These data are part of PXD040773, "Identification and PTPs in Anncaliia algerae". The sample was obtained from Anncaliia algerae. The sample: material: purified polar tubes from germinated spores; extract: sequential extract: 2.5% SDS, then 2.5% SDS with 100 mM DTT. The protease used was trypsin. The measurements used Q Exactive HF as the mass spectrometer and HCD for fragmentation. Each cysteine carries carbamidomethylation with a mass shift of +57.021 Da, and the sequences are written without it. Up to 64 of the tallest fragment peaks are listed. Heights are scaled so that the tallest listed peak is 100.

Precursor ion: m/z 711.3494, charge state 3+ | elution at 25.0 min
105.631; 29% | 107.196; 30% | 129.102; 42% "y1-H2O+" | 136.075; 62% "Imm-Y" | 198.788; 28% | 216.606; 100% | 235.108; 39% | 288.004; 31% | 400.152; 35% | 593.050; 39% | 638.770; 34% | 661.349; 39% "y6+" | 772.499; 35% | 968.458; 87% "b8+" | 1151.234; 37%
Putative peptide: KPMVYAYDPVGSYDSVNVK
Estimated probability: 60%
Alternatives: n/a
Measured neutral mass: 2131.026 Da